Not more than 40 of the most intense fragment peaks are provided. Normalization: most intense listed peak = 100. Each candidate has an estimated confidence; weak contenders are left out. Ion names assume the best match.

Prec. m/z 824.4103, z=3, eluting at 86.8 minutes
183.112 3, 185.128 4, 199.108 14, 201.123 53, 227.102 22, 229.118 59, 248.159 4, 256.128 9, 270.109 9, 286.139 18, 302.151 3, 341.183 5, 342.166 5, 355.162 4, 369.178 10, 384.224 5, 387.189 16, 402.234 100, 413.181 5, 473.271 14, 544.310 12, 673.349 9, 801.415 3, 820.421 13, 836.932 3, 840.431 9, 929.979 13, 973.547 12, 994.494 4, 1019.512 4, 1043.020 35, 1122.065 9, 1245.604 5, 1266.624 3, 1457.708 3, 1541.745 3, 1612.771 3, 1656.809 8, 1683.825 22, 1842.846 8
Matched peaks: y2 248.159; y4 402.234; y5 473.271; y6 544.310; y7 673.349; y8 820.421; y10 1019.512; y12 1245.604; y15^2 801.415; y16^2 836.932; y17^2 929.979; y18^2 994.494; y19^2 1043.020; y21^2 1122.065; b2 229.118; b3 286.139; b4 387.189; y4-H2O 384.224; b4-H2O 369.178; a2 201.123; int TP 199.108; int PE 227.102; int GTP 256.128; int PEQ 355.162; int PEW 413.181
Interpretation: VEGTPEWASRLPEQAFEAAPGTK (firm)
Error: -1.5 ppm
Intensity explained: 82%
Bond coverage: 15 of 22
Observed mass: 2470.209 Da

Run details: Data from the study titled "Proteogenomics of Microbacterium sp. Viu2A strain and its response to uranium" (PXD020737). Source organism: Microbacterium sp. The sample: strain: Viu2A. Digestion enzyme: trypsin. The spectra were recorded on Q Exactive HF.